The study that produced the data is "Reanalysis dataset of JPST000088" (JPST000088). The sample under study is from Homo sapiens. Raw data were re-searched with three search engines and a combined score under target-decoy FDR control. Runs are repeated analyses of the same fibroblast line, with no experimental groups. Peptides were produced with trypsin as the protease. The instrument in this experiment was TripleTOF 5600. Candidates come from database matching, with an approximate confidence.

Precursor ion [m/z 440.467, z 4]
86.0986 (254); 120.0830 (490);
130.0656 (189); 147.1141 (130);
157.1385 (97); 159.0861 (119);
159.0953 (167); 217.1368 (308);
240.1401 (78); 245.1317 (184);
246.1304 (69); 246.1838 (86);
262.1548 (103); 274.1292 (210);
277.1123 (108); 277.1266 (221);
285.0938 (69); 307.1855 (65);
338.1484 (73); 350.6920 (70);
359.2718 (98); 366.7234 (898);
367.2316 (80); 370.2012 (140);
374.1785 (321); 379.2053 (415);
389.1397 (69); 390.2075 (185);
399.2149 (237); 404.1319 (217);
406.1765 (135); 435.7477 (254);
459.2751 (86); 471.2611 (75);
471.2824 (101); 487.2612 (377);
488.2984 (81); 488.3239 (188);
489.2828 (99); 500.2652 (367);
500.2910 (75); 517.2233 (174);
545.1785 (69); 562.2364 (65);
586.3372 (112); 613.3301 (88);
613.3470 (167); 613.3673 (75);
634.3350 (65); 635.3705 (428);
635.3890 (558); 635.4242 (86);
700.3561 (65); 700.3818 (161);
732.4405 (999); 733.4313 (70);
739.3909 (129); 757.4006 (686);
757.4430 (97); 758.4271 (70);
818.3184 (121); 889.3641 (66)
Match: IC[Carbamidomethyl]DQWDALGSLTHSR
P(correct): 99%
Modified residues: carbamidomethylation on C2 | Formula: C74H115N23O25S | Calculated monoisotopic mass: 1757.8155 Da | Explained intensity: 32% | Bonds covered: 9 of 14 | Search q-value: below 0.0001 | Protein's organism: Homo sapiens | Observed mass: 1757.839 Da | Order not fixed by the main ion series: I1-C2, D3-D6, S14-R15
Peak assignments: 757.4006 = y7; 379.2053 = y7++; 500.2652 = y4; 86.0986 = Imm-L/I; 435.7477 = y8++; 399.2149 = y3; 274.1292 = b2; 245.1317 = y2-NH3; 613.3470 = y5; 159.0953 = Imm-W; 700.3818 = y6; 370.2012 = y7-H2O++; 739.3909 = y7-H2O; 818.3184 = b6; 262.1548 = y2; 471.2611 = y9++; 350.6920 = y6++; 246.1304 = a2; 889.3641 = b7